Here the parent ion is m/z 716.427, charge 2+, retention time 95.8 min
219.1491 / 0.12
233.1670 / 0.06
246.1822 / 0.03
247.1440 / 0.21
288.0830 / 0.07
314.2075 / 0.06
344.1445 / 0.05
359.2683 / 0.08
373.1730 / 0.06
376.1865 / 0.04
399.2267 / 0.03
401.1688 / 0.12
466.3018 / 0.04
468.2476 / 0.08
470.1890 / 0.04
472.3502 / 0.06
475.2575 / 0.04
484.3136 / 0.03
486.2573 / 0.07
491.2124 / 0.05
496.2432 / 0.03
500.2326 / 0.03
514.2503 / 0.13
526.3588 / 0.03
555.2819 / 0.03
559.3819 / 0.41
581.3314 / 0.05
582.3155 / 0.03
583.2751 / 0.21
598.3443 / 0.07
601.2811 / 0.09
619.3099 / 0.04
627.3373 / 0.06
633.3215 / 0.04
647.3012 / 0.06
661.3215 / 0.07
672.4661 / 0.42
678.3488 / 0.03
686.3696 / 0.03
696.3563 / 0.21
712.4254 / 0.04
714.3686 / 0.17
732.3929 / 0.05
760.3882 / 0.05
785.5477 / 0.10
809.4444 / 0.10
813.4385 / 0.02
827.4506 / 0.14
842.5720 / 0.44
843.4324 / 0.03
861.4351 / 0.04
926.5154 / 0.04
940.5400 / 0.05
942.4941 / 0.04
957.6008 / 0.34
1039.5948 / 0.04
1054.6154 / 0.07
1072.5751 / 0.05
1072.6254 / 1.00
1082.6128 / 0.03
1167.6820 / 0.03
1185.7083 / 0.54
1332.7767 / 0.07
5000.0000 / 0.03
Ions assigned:
y2 +VK: 246.1822
y3 +L: 359.2683
y4 +L: 472.3502
y5 +S: 559.3819
y6 +L: 672.4661
y7 +L: 785.5477
y8 +G: 842.5720
y9 +D: 957.6008
y10 +D: 1072.6254
y11 +I: 1185.7083
y12 +F: 1332.7767
b2 +VF: 247.1440
b4 +ID: 475.2575
b6 +DG: 647.3012
b7 +L: 760.3882
y10-18: 1054.6154
b9-18: 942.4941
a2: 219.1491
a6: 619.3099
a7: 732.3929
DDG internal: 288.0830
LLS internal: 314.2075
IDD internal: 344.1445
FID internal: 376.1865
DGLL internal: 399.2267
IDDG internal: 401.1688
FIDD internal: 491.2124
Candidates: {"VFIDDGLLSLLVK": "tentative", "VFIDDGLISLLVK": "tentative"}
Leucine and isoleucine cannot be told apart here.
Measured neutral mass: 1430.839 Da

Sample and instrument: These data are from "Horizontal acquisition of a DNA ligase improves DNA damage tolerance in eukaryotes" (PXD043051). Sample origin: Adineta vaga. Recorded for this sample: material: whole animal soluble protein extract. Cleavage enzyme: trypsin. Instrument = timsTOF Pro.